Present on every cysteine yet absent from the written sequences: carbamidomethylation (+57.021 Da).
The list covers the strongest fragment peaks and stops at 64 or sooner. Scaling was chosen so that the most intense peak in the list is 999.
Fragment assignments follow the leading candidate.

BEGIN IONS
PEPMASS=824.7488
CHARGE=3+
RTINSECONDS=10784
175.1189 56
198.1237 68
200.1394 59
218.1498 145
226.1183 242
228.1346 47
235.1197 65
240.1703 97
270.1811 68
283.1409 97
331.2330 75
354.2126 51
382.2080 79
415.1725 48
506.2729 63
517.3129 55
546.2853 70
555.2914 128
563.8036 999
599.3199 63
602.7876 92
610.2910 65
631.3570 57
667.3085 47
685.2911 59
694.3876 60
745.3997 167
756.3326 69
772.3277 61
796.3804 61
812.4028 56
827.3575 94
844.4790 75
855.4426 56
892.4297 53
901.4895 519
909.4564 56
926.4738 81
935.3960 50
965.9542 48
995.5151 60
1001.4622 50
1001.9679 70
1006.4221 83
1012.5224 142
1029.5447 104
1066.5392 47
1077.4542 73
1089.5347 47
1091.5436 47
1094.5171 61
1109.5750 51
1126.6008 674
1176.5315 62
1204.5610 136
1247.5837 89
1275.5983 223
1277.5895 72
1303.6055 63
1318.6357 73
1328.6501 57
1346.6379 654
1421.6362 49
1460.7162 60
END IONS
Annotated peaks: {"y2 +AK": 218.1498, "y3 +L": 331.2330, "y4 +W": 517.3129, "y5 +N": 631.3570, "y6 +N": 745.3997, "y8 +GV": 901.4895, "y9 +Q": 1029.5447, "y10 +P": 1126.6008, "y10++": 563.8036, "y11++ +A": 599.3199, "b3 +VGI": 270.1811, "b8": 855.4426, "b9 +A": 926.4738, "b10 +Y": 1089.5347, "b11 +D": 1204.5610, "b11++": 602.7876, "b12 +A": 1275.5983, "b13 +A": 1346.6379, "y2-H2O": 200.1394, "y9-NH3": 1012.5224, "y10-NH3": 1109.5750, "y10-NH3++": 555.2914, "a13": 1318.6357, "internal PQ-CO": 198.1237, "internal PQ": 226.1183, "internal PH": 235.1197, "internal PQG": 283.1409, "internal PQGV": 382.2080, "internal NNW": 415.1725, "internal PQGVNN": 610.2910, "internal PHTAYD": 685.2911}
Best match: VGIYSPHTAYDAAPQGVNNWLAK, 90%
Calculated mass: 2471.2234 Da
Precursor mass error: +0.5 ppm
Intensity explained: 72%
Measured neutral mass: 2471.225 Da

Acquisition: Source species: Homo sapiens. Enzyme: trypsin. Ion dissociation was performed by HCD.